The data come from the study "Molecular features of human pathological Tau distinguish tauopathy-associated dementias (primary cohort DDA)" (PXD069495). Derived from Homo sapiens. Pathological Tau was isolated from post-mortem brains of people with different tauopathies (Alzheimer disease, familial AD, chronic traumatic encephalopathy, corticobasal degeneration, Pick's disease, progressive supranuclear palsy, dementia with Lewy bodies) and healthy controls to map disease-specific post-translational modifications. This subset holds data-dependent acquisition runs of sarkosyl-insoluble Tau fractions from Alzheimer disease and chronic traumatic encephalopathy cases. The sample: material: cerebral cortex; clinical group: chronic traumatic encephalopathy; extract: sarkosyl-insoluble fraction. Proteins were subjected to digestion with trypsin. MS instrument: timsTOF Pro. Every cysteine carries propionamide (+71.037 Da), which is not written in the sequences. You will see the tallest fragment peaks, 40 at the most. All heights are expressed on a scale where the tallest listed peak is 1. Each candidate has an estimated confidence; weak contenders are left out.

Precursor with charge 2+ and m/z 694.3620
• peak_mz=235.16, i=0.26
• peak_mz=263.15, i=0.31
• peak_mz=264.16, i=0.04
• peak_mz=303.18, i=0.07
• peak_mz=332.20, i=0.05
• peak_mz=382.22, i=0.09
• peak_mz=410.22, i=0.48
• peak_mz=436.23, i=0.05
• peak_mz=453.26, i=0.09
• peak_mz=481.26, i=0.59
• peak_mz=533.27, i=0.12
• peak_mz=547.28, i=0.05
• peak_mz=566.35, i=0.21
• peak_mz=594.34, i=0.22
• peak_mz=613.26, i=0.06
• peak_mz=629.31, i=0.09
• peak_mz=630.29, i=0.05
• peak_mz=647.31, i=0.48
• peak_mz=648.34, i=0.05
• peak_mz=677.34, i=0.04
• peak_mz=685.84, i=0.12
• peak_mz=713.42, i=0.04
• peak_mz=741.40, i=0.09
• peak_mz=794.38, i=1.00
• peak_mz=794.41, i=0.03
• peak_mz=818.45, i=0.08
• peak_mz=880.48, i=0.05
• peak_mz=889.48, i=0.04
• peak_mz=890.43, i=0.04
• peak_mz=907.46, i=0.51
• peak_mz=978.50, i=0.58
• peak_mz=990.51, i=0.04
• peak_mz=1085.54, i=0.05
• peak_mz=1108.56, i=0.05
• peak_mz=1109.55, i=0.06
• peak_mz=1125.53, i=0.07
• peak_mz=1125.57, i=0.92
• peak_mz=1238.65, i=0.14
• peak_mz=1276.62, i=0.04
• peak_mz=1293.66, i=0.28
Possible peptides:
1. (+26.02)-HVFAIFNTEQR [85%]
Mods: an acetaldehyde adduct on the N-terminus; Calculated mass: 1386.7044 Da; Error: +3.6 ppm; Explained intensity: 84%; Protein match: Dynamin-2 (DNM2, P50570); Taxon: Homo sapiens; Stretches of unproven order: H1-V2, T8-E9, Q10-R11
Peak labels: 303.18: y2; 533.27: y4; 647.31: y5; 794.38: y6; 907.46: y7; 978.50: y8; 1125.57: y9; 263.15: b2; 410.22: b3; 481.26: b4; 594.34: b5; 741.40: b6; 1085.54: b9; 629.31: y5-18; 630.29: y5-17; 890.43: y7-17; 235.16: a2; 382.22: a3; 453.26: a4; 566.35: a5; 685.84: prec-17(2+)